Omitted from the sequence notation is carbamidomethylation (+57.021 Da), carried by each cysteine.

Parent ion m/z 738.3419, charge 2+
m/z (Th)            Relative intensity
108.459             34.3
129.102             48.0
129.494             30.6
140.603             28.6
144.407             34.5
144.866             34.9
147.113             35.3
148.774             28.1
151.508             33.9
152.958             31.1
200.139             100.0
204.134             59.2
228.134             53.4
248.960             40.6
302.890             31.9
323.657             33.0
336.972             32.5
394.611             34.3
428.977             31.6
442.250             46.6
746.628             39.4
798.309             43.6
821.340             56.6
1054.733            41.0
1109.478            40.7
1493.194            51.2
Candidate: NLEGQLHSDDYGK
Estimated probability: 0.90
PTMs: none; Theoretical neutral mass: 1474.6688 Da; Precursor error: +0.3 ppm; Intensity explained: 37%; Cleavages seen: 5 of 12; Source protein: Spectrin beta chain (SPTBN2, A0A671YL46); Precursor neutral mass: 1474.669 Da; Order not fixed by the main ion series: N1-L2, E3-L6, H7-D10
Marked peaks: y1-H2O+ (129.10), y1+ (147.11), a2+ (200.14), y2+ (204.13), b2+ (228.13), y7+ (821.34), b10+ (1109.48)

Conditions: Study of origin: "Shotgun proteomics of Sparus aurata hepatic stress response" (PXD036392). The origin of the sample is Sparus aurata. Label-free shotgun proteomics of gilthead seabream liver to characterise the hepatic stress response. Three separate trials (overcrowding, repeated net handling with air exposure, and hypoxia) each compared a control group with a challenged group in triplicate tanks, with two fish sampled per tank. Digest: trypsin. Run on Q Exactive.